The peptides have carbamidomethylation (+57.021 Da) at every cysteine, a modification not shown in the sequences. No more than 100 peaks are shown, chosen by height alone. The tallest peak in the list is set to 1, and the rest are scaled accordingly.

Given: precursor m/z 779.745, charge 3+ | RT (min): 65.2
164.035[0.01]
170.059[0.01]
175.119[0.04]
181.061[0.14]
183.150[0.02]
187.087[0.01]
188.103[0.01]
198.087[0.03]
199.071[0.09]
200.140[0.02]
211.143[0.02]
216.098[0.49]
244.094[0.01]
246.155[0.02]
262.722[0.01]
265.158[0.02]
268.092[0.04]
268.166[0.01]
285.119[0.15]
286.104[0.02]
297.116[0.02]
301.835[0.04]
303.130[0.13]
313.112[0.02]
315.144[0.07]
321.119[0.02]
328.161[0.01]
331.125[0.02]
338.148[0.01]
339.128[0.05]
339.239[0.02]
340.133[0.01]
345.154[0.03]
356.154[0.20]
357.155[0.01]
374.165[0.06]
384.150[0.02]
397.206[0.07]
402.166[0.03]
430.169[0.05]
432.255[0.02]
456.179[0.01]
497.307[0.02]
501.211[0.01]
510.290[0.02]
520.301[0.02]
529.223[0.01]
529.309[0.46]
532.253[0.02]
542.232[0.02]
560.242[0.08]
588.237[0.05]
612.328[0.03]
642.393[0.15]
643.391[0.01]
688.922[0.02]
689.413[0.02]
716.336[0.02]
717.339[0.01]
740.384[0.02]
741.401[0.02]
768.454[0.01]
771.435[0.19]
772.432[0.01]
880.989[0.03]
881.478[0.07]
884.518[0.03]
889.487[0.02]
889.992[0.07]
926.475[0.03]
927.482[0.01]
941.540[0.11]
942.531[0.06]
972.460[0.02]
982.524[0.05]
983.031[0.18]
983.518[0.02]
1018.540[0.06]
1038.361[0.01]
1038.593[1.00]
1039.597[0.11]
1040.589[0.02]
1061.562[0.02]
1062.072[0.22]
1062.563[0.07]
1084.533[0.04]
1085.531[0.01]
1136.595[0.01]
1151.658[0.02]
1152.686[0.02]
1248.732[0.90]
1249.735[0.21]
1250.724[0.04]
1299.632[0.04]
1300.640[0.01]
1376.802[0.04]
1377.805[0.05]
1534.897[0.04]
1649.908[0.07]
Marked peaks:
175.119: y1 +R
246.155: y2 +A
432.255: y4 +SV
529.309: y5 +P
265.158: y5++
642.393: y6 +L
771.435: y7 +E
884.518: y8 +L
941.540: y9 +G
1038.593: y10 +P
1248.732: y12 +PL
688.922: y13++ +K
1534.897: y15 +SA
1649.908: y16 +D
889.487: y17++ +Q
982.524: y18++ +W
1061.562: y20++ +SA
216.098: b2 +SQ
303.130: b3 +S
374.165: b4 +A
560.242: b5 +W
1299.632: b12
880.989: y17-NH3++
198.087: b2-H2O
199.071: b2-NH3
285.119: b3-H2O
286.104: b3-NH3
356.154: b4-H2O
542.232: b5-H2O
188.103: a2
532.253: a5
183.150: internal PL-CO
200.140: internal AK
211.143: internal PL
244.094: internal QD
268.166: internal LPG
313.112: internal QDS-H2O
315.144: internal WQ
331.125: internal QDS
339.239: internal KPL
345.154: internal SAW
397.206: internal PGLE
430.169: internal WQD
501.211: internal AWQD
510.290: internal PGLEL
357.155: b4-H2O isotope
643.391: y6 isotope
772.432: y7 isotope
1039.597: y10 isotope
1249.735: y12 isotope
1300.640: b12 isotope
ID: SQSAWQDSAKPLPGLELPSVAR, probability 99%
Monoisotopic mass: 2336.2125 Da
Intensity explained: 75%
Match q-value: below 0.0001
Measured neutral mass: 2336.213 Da

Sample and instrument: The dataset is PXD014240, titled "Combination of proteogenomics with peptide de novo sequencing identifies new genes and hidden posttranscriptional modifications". Taxon: Sordaria macrospora. Sample conditions: strain: R19027 (wild type); genotype: wild type; genome: PRJNA391581; material: mycelium; time: 7 days; medium: BMM liquid medium; method: trypsin digestion, pH 8. Protease for the digest: trypsin.